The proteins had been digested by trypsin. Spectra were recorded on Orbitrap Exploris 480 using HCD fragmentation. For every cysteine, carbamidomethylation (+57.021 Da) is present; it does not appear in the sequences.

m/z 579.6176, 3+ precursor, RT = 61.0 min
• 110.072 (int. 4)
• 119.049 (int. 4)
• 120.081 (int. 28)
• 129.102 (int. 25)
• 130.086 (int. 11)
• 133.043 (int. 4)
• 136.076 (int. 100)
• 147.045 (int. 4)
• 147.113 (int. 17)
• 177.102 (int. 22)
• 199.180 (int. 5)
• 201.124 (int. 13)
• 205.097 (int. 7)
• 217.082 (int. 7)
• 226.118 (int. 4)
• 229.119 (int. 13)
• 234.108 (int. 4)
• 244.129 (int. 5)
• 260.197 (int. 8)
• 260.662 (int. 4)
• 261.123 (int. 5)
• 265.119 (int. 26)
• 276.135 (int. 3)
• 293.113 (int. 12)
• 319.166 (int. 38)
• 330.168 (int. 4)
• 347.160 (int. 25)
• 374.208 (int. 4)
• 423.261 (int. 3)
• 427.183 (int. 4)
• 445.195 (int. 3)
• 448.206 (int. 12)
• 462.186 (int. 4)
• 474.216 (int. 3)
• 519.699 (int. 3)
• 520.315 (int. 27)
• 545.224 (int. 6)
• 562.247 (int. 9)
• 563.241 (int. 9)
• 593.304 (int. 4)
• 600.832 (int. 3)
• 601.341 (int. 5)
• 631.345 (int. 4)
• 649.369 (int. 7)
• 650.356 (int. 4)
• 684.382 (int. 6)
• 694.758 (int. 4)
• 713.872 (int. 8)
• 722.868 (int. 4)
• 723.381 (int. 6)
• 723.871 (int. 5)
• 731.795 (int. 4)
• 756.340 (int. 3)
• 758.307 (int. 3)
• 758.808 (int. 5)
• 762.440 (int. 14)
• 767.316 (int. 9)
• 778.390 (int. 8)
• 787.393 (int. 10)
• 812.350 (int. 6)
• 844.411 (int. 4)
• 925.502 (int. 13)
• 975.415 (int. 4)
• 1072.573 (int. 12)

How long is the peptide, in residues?
13 amino acid residues.

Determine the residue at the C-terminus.
Lysine (K)

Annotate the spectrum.
Imm-Y = 136.08, Imm-F = 120.08, y4 = 520.32, a2 = 265.12, y1-H2O = 129.10, y1 = 147.11, y6 = 762.44, y7 = 925.50, y8 = 1072.57, b2 = 293.11, y1-NH3 = 130.09, y12++ = 787.39, y2 = 260.20, y12-H2O++ = 778.39, y11-H2O++ = 713.87, b6 = 812.35, int PY = 261.12, int DK = 244.13, y5-H2O = 631.35, y11++ = 722.87, b7 = 975.42, y4++ = 260.66, int PYL = 374.21, y9++ = 600.83, y3 = 423.26

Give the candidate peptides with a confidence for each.
YEEDKFYLEPYLK (0.99)